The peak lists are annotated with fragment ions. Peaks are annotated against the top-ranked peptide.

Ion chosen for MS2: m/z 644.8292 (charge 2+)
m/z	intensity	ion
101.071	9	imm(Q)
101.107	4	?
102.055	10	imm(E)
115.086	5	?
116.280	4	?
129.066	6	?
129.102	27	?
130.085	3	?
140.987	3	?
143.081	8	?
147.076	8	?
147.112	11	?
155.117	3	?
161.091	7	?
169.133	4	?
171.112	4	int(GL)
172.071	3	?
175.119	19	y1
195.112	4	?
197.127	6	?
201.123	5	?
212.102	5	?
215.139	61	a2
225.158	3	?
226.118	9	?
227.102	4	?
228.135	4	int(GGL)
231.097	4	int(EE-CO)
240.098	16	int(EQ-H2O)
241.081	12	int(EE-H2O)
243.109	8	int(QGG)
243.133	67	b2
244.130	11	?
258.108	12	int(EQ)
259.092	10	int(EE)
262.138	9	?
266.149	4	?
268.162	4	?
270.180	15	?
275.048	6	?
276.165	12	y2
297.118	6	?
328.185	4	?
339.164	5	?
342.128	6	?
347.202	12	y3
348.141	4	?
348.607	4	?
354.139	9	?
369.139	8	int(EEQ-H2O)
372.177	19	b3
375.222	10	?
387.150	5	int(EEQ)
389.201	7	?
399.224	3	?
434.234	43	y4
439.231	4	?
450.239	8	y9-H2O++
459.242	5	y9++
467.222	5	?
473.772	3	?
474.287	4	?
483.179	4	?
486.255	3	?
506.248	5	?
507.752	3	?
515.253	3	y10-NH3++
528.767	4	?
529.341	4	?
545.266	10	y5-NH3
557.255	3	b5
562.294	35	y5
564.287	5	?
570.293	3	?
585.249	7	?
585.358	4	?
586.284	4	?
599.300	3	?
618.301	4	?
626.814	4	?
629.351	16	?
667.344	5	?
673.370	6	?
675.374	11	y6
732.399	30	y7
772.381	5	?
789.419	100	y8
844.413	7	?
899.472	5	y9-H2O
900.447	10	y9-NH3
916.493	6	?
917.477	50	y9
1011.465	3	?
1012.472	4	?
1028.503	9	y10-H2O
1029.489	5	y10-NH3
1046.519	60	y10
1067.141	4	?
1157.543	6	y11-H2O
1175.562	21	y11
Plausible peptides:
#1 IEEQGGLQSATR 99%
Modifications: none
Formula: C52H89N17O21
Precursor mass error: +1.5 ppm
Cleavages seen: 11 of 11
Measured neutral mass: 1287.644 Da
Residues the ladder does not order: none

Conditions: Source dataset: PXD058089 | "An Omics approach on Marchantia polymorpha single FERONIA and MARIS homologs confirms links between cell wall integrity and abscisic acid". The sample under study is from Marchantia polymorpha. Sample details: run type: fraction series; material: thallus with rhizoids; pooled conditions: Tak-1, Tak-2, Mpfer-1, Mpmri-1; extract: strong cation exchange fractionation; fraction: SCX fraction 5. Digestion: trypsin. Instrument: Q Exactive Plus (fragmentation by HCD).